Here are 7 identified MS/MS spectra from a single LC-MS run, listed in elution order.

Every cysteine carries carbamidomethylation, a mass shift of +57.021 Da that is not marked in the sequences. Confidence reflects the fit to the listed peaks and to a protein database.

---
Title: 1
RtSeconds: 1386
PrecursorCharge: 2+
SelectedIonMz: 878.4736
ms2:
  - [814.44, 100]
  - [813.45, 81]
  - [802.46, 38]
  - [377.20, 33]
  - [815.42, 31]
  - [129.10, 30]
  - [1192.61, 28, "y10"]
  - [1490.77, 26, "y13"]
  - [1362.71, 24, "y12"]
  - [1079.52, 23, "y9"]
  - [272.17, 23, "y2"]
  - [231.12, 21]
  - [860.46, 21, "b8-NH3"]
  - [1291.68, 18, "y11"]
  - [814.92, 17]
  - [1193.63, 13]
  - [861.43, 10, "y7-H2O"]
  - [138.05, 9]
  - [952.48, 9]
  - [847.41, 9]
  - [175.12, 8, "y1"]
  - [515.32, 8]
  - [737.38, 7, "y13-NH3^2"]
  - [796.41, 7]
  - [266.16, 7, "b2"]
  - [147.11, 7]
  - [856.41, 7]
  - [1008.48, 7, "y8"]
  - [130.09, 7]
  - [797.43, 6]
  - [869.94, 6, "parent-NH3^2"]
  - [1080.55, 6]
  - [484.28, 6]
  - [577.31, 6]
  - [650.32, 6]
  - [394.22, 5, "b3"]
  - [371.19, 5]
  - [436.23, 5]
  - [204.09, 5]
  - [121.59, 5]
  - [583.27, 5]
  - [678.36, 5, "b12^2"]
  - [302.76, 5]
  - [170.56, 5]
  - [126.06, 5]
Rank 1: KHQAVLAEINNHEPR
Est. probability: 90%
Mods: none; Backbone bonds with an ion: 9 of 14; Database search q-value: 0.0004; Residues whose order the peaks leave open: K1-H2, E8-H12

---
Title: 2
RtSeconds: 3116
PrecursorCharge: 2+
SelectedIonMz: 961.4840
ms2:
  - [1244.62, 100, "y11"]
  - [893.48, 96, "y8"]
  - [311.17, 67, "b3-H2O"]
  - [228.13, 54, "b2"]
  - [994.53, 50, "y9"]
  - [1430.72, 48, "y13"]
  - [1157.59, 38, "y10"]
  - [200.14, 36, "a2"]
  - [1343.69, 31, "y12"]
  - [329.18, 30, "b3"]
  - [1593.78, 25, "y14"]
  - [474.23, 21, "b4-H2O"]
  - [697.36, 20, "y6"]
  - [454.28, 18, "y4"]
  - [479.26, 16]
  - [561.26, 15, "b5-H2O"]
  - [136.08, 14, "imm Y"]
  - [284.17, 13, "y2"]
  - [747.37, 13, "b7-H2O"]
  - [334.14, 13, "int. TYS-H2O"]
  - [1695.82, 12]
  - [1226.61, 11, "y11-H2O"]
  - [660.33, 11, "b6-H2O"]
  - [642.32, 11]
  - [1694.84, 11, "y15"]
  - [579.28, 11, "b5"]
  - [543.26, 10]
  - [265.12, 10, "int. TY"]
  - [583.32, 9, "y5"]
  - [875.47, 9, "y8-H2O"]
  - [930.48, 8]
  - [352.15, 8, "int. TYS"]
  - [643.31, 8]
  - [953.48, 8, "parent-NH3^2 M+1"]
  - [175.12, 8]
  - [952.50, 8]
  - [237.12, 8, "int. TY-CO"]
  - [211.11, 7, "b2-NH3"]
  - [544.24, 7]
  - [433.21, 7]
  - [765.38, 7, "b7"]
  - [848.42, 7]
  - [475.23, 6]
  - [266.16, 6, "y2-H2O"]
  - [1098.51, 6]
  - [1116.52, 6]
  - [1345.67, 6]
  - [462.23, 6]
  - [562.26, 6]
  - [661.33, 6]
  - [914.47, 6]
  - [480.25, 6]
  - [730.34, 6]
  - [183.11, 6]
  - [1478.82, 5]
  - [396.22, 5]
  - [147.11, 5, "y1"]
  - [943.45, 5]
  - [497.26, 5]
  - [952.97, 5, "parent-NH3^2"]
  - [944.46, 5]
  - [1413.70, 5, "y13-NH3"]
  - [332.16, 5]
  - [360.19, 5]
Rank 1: NLTYSVSYTPVNEGLHK
Est. probability: 99%
Mods: none; Backbone bonds with an ion: 13 of 16; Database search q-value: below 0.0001; Residues whose order the peaks leave open: N1-L2, P10-V11, G14-L15

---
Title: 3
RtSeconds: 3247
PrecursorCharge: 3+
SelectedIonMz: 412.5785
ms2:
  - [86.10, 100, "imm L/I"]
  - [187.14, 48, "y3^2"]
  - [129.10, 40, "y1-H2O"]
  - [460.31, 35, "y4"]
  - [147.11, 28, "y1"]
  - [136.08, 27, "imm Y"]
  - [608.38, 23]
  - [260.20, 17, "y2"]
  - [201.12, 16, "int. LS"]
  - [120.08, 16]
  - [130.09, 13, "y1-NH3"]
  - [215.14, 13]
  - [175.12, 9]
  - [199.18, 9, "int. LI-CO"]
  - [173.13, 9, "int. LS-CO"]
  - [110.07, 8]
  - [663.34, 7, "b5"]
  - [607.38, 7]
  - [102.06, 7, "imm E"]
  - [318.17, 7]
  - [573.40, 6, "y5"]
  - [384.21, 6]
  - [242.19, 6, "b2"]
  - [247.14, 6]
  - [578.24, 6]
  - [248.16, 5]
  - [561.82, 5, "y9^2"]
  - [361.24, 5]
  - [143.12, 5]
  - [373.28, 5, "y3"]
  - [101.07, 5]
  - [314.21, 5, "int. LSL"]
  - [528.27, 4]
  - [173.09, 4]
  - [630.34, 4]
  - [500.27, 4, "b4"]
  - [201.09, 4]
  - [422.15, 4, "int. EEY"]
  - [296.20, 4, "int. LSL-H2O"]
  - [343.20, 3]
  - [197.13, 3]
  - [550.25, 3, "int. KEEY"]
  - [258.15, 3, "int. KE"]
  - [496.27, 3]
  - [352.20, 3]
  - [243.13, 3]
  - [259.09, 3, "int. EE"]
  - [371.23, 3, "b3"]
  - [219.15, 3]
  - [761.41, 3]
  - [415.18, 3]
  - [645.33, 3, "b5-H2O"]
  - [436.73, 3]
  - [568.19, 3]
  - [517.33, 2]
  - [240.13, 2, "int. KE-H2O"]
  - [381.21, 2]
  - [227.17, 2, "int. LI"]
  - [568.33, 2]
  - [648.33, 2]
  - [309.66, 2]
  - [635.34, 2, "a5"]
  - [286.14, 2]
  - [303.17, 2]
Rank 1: LKEEYLSLIK
Est. probability: 99%
Mods: none; Backbone bonds with an ion: 9 of 9; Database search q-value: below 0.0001; Source protein: Ubiquitin-fold modifier-conjugating enzyme 1 (A0A7M6UUY4); Residues whose order the peaks leave open: none

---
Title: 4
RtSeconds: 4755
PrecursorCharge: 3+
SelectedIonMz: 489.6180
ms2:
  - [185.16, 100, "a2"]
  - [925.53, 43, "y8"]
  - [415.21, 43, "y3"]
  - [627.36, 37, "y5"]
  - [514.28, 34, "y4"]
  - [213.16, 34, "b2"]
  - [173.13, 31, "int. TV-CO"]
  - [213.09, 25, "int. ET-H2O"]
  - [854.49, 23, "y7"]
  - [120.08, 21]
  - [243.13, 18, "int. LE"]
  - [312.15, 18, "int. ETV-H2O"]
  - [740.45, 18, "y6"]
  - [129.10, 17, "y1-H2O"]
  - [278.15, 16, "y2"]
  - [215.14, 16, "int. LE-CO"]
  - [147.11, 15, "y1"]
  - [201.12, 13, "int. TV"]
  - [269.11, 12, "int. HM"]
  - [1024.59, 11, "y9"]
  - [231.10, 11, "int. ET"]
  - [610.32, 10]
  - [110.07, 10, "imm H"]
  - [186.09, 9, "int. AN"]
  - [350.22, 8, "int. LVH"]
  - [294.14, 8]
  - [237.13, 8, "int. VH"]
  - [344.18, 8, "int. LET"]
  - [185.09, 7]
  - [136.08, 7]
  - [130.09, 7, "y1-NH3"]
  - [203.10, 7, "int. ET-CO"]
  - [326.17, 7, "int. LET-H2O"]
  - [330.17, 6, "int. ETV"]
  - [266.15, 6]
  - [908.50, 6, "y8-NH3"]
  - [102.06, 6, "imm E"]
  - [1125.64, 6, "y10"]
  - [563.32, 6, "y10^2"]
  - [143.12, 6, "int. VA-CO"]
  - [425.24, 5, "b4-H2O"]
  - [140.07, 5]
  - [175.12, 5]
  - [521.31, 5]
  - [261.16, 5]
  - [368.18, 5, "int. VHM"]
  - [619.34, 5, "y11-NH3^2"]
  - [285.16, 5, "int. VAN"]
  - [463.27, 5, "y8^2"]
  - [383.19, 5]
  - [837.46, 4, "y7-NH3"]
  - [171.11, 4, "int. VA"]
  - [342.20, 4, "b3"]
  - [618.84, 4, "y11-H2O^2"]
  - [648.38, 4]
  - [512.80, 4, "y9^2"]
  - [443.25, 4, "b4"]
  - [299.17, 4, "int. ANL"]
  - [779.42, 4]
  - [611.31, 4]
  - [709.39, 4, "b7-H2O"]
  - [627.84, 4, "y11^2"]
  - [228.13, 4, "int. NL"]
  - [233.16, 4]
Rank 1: VLETVANLLVHMK
Est. probability: 99%
Mods: none; Backbone bonds with an ion: 11 of 12; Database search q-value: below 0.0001; Residues whose order the peaks leave open: V1-L2

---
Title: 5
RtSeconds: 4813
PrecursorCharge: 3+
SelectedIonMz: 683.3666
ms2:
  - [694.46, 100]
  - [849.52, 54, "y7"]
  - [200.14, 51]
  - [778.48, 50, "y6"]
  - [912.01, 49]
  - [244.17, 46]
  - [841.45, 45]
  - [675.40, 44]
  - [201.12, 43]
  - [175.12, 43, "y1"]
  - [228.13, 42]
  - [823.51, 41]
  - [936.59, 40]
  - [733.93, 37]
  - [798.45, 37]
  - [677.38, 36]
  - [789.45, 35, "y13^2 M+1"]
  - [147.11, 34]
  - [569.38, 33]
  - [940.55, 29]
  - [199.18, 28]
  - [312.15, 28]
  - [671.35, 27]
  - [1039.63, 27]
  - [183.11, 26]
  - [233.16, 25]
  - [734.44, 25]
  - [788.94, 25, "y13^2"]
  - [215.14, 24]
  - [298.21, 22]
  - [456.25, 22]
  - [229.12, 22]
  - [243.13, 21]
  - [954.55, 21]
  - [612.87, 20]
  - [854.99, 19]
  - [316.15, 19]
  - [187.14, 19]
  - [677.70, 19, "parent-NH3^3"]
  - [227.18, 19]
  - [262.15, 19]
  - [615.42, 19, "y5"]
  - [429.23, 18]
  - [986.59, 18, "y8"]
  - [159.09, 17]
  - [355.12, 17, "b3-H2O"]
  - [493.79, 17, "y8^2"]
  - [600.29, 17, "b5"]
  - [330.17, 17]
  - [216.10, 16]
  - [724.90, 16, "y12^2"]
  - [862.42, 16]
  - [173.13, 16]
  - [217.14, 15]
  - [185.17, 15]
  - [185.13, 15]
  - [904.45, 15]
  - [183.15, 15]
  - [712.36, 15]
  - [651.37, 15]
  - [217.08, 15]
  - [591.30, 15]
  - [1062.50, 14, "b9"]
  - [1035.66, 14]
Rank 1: EENVKSDIFHAYITLLR
Est. probability: 90%
Mods: none; Backbone bonds with an ion: 7 of 16; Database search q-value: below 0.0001; Source protein: TATA-binding protein interacting (TIP20) domain-containing protein (A0A7M7G789); Residues whose order the peaks leave open: E1-V4, S6-F9, I13-L16

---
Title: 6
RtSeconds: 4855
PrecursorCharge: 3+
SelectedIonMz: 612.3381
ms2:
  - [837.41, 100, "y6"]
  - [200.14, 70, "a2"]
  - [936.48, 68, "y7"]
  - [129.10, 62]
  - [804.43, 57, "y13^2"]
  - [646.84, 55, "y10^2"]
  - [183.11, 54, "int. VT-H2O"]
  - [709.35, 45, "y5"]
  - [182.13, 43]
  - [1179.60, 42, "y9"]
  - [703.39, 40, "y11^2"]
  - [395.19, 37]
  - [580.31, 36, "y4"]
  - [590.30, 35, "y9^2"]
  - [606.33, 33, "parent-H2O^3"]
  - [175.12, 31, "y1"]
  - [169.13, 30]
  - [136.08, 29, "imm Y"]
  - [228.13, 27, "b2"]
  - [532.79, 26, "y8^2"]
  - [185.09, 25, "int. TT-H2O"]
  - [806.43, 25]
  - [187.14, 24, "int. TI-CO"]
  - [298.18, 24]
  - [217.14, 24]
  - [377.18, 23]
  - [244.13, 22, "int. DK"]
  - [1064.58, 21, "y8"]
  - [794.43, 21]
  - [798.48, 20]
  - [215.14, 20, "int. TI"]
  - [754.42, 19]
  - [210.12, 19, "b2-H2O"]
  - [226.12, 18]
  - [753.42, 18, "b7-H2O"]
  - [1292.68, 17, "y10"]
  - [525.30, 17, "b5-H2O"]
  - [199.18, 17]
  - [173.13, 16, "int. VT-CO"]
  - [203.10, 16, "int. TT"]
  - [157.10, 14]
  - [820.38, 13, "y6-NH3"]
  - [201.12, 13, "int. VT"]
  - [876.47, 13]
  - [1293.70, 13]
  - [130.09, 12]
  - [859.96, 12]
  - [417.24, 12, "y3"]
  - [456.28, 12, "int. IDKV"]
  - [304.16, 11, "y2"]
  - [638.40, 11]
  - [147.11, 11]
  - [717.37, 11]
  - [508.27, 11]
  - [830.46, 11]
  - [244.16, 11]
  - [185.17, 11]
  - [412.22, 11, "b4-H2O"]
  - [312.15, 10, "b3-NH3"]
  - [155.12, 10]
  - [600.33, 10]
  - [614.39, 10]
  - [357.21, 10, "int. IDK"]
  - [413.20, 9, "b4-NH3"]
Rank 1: QVTTIIDKVQEYLER
Est. probability: 99%
Mods: none; Backbone bonds with an ion: 12 of 14; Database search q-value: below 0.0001; Source protein: Eukaryotic translation initiation factor 3 subunit C (A0A7M7QF20); Residues whose order the peaks leave open: Q1-V2

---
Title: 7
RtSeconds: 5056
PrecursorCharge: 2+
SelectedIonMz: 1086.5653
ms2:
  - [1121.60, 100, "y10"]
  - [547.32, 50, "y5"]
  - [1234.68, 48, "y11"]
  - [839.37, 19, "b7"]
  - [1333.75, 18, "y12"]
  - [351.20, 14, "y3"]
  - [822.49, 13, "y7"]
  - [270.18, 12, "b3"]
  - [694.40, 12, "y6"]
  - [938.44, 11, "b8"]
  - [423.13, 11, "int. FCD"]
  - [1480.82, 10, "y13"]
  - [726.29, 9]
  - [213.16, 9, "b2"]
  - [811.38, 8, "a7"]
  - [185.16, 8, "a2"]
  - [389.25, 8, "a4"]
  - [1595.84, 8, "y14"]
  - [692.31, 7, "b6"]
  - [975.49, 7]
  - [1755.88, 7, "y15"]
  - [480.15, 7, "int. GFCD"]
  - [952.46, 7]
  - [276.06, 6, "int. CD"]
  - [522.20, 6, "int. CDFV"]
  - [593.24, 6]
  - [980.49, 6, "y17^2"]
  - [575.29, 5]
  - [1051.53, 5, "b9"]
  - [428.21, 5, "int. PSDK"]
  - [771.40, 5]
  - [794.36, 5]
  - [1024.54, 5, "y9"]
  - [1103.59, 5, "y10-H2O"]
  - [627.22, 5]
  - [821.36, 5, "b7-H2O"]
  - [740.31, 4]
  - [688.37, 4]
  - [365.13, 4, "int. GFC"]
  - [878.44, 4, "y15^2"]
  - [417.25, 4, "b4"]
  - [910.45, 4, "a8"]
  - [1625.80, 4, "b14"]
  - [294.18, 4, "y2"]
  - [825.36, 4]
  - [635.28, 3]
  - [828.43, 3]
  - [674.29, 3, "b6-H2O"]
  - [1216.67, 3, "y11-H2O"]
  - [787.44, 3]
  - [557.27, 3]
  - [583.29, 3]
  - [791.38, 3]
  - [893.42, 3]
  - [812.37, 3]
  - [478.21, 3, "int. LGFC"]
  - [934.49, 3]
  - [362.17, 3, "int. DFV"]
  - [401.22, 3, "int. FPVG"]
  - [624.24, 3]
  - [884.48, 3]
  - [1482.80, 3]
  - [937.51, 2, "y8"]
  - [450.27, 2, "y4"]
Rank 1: VLGFCDFVLPSDKFPVGFK
Est. probability: 99%
Mods: only the fixed ones; Backbone bonds with an ion: 16 of 18; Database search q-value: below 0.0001; Residues whose order the peaks leave open: V1-L2, F18-K19

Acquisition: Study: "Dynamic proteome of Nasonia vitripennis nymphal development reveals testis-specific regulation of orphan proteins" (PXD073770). The sample was taken from Nasonia vitripennis. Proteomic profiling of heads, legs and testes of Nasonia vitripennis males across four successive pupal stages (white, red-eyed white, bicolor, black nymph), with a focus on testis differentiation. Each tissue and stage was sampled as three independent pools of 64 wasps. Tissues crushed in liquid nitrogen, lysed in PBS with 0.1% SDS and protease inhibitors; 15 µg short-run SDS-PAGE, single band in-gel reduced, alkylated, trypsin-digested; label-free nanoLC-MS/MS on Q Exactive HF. Digest: trypsin. The mass spectrometer used for acquisition was Q Exactive HF.